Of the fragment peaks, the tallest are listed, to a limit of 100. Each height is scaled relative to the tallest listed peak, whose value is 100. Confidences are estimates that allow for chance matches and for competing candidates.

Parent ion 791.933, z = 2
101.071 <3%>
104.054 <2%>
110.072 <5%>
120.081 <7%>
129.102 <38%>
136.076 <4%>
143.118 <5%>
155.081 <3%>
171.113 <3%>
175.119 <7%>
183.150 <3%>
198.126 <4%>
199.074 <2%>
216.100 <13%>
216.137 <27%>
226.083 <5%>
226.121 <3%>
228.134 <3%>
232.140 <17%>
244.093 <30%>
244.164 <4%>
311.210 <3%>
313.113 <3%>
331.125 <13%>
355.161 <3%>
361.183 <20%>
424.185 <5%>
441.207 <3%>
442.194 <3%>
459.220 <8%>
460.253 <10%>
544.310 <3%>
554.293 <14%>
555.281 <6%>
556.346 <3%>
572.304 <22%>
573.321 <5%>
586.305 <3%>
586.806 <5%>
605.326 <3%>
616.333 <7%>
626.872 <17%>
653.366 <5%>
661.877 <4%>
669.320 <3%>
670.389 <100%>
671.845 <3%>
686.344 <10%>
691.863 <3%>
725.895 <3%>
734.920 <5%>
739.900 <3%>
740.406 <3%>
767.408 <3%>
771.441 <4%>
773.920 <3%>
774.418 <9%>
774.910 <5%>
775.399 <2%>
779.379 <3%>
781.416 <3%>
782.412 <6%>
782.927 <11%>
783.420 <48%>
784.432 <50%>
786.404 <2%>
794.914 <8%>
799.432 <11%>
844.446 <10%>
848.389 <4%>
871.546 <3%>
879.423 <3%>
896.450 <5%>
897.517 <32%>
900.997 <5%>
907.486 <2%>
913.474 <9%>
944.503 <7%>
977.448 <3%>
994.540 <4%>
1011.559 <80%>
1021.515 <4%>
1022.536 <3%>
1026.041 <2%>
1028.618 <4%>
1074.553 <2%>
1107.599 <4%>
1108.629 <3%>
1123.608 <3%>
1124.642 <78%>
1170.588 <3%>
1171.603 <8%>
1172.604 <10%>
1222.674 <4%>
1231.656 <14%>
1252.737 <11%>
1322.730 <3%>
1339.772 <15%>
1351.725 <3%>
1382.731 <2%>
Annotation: y1 +R at 175.119 | y2 +G at 232.140 | y3 +E at 361.183 | y4 +V at 460.253 | y6 +PL at 670.389 | y7 +N at 784.432 | y8 +L at 897.517 | y9 +N at 1011.559 | y10 +L at 1124.642 | y11 +K at 1252.737 | y11 2+ at 626.872 | y12 +S at 1339.772 | b2 +NE at 244.093 | b3 +S at 331.125 | b4 +K at 459.220 | b5 +L at 572.304 | b6 +N at 686.344 | b7 +L at 799.432 | b8 +N at 913.474 | b10 +PL at 1123.608 | b11 +V at 1222.674 | b12 +E at 1351.725 | y6-NH3 at 653.366 | y7-NH3 at 767.408 | y9-NH3 at 994.540 | y12-NH3 2+ at 661.877 | b2-H2O at 226.083 | b3-H2O at 313.113 | b4-H2O at 441.207 | b4-NH3 at 442.194 | b5-H2O at 554.293 | b5-NH3 at 555.281 | b6-NH3 at 669.320 | b7-H2O at 781.416 | b8-NH3 at 896.450 | a2 at 216.100 | a5 at 544.310 | a7 at 771.441 | precursor-H2O 2+ at 782.927 | precursor-NH3 2+ at 783.420 | int SK-H2O at 198.126 | int SK at 216.137 | int LN at 228.134
Top candidate: NESKLNLNPLVEGR
Probability: 99%
Elemental formula: C67H115N21O23
Theoretical neutral mass: 1581.8475 Da
Explained intensity: 72%
Protein: Ribosome-recycling factor (frr, B2UKL9)
Location: 86-99
Protein's organism: Akkermansia muciniphila
Observed mass: 1581.851 Da
Order not shown by the fragments: N1-E2, P9-L10

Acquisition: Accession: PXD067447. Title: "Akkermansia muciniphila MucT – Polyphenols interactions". This one is from Akkermansia muciniphila ATCC BAA-835. The digesting enzyme was trypsin. Acquired on Orbitrap Exploris 480 with HCD.